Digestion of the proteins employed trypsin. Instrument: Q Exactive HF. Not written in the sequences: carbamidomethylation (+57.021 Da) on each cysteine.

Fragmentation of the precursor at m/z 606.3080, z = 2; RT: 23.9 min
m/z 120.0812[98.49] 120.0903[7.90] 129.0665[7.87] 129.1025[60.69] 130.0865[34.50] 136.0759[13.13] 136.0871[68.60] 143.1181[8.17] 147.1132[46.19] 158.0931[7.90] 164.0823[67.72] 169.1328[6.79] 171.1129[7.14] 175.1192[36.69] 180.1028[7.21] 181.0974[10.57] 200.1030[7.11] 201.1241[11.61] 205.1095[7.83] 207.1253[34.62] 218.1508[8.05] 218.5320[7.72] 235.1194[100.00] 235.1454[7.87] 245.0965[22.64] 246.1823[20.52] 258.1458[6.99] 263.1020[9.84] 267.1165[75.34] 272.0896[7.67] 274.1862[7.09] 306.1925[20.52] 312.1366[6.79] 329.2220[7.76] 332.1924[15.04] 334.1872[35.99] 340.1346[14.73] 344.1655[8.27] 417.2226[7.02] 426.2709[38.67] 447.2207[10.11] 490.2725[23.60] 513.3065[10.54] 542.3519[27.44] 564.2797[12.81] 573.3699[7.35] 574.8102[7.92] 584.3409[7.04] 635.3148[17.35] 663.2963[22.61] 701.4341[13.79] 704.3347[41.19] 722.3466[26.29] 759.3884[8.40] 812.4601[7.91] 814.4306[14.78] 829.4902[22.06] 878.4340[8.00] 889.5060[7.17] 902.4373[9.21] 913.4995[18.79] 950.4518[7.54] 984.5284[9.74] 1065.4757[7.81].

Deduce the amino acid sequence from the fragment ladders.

The precursor at m/z 606.3080, charge 2+, has a neutral mass of 1210.601 Da.

Here is the y series, read from the C-terminus and starting from water plus a proton (19.018):
y1 147.1132: +128.0954 = K
y2 246.1823: +99.0691 = V
y4 490.2725: +244.0902 = a gap that may be M(+15.99) + P (this step gives no order)
y(n) 878.4340: +388.1615 = a gap, left open
Between the last y ion and the whole peptide (MH+): 333.17 = a gap, left open

The b ladder begins at 1.007 (a proton) and is read from the N-terminus:
b1 164.0823: +163.0750 = a mass that would fit Y
b2 235.1194: +71.0371 = A
b3 334.1872: +99.0678 = V
b5 564.2797: +230.0925 = a gap that may be E + T, or M + V (this step gives no order)
b6 635.3148: +71.0351 = A
b7 722.3466: +87.0318 = S

These singly charged ions give only part of the sequence: [163.0750 Da]AV[230.0925 Da]AS[244.0902 Da]VK.

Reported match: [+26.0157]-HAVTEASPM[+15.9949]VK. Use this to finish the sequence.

Gap 163.0750 -> [+26.0157]-H (163.075)
Gap 230.0925 -> TE (230.090)
Gap 244.0902 -> PM[+15.9949] (244.088)
Its calculated mass is 1210.602 Da, and the precursor gives 1210.601.

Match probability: 85%
Peak annotations: 129.10 (y1-H2O) | 130.09 (y1-NH3) | 136.09 (a1) | 143.12 (int(AV-CO)) | 147.11 (y1) | 164.08 (b1) | 171.11 (int(AV)) | 201.12 (int(VT)) | 207.13 (a2) | 235.12 (b2) | 245.10 (int(PM[+15.9949])) | 246.18 (y2) | 306.19 (a3) | 329.22 (y3-CH4SO) | 334.19 (b3) | 344.17 (int(PM[+15.9949]V)) | 417.22 (b4-H2O) | 426.27 (y4-CH4SO) | 490.27 (y4) | 513.31 (y5-CH4SO) | 564.28 (b5) | 584.34 (y6-CH4SO) | 635.31 (b6) | 704.33 (b7-H2O) | 722.35 (b7) | 814.43 (y8-CH4SO) | 878.43 (y8) | 902.44 (b9-CH4SO) | 913.50 (y9-CH4SO)